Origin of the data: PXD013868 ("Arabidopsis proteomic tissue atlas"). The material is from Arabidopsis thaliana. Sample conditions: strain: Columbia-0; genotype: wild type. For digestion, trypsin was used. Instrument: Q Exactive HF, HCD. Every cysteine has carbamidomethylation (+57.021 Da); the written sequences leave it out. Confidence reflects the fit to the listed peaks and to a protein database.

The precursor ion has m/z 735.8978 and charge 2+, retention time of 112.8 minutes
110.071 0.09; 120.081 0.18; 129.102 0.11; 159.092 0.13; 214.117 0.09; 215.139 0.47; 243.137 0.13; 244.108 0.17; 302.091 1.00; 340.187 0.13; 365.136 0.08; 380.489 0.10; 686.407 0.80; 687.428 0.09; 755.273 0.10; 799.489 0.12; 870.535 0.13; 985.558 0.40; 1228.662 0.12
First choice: ELGWDAIPELLSK (0.90)
Calculated monoisotopic mass: 1469.7766 Da
Bonds covered: 5 of 12
Residues whose order the peaks leave open: E1-L2, G3-W4, P8-K13
What each peak is: 686.407 = y6+, 799.489 = y7+, 870.535 = y8+, 985.558 = y9+, 1228.662 = y11+, 243.137 = b2+, 129.102 = y1-H2O+, 215.139 = a2+, 244.108 = internal-GW, 340.187 = internal-IPE, 159.092 = imm W